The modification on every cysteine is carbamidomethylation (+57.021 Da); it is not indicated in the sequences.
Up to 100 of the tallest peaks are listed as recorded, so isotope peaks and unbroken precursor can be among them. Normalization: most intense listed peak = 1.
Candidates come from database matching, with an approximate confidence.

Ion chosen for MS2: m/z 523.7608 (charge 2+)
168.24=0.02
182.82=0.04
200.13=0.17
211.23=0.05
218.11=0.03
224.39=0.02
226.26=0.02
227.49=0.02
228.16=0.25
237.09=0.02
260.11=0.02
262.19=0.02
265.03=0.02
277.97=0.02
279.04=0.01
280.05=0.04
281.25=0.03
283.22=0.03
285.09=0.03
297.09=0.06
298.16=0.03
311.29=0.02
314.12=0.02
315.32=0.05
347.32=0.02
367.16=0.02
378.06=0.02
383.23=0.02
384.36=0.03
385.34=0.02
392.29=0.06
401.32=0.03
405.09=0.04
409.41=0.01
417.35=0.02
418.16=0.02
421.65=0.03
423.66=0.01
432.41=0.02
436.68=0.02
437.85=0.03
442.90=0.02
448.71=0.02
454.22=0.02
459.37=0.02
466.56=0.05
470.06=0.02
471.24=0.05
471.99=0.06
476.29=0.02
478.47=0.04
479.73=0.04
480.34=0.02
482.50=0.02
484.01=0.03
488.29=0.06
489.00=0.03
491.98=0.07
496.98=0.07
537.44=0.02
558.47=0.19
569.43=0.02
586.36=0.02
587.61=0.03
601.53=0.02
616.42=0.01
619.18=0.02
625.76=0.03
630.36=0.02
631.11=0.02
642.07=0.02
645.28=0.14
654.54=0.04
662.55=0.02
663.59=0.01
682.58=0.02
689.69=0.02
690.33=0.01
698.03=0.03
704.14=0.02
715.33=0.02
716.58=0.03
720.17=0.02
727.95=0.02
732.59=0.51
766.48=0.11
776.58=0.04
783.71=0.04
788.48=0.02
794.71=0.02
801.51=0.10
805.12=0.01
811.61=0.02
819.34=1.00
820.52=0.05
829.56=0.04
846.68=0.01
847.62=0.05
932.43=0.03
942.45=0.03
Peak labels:
ion	m/z
a2 or y2-H2O	200.13
b2-NH3	211.23
b2	228.16
b3	315.32
y3	347.32
b4-H2O	384.36
y6	558.47
y7	645.28
y8	732.59
y9-H2O or a9	801.51
y9	819.34
y9 M+1	820.52
b9	829.56
ID: NLSSSPGGEAK
Confidence in the match: very high, 99%
Other candidates: nothing close
Theoretical neutral mass: 1045.5040 Da
Cleavages seen: 6 of 10
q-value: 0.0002
Source protein: PAXIP1 associated glutamate rich protein 1 (PRRT2, A0AAA9TQS6)
Measured neutral mass: 1045.507 Da
Residues whose order the peaks leave open: N1-L2, P6-G8, A10-K11

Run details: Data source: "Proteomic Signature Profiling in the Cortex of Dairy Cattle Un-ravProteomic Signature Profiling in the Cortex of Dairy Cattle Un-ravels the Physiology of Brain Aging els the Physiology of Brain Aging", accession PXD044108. Taxonomy: Bos taurus. Proteins were proteolysed with trypsin. How were the spectra acquired? On LTQ Orbitrap, using CID. Fragment tolerance: 0.5 m/z.